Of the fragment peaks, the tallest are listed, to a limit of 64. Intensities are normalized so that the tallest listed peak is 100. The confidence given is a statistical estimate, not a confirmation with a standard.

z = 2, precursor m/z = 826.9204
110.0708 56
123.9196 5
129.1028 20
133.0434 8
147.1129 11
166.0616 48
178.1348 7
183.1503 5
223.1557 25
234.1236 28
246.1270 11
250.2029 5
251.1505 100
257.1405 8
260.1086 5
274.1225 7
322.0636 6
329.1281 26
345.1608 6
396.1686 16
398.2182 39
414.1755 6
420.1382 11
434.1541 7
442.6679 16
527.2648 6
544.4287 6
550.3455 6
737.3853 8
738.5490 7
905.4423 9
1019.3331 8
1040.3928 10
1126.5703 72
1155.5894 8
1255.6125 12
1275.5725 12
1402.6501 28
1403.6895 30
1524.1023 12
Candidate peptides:
1) LHFEPIPIADYSTK plus a sodium ion in place of a proton (+21.982 Da), site not determined (0.40)
Assignments: y1 +K at 147.1129 | y10 at 1126.5703 | y11 +E at 1255.6125 | b2 +LH at 251.1505 | b3 +F at 398.2182 | b4 +E at 527.2648 | b6 +PI at 737.3853 | b10 at 1155.5894 | y1-H2O at 129.1028 | a2 at 223.1557 | HFE-H2O internal at 396.1686 | HFE internal at 414.1755 | imm H at 110.0708

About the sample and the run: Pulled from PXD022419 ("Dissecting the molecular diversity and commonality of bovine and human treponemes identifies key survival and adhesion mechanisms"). Digest: trypsin. The instrument in this experiment was Q Exactive.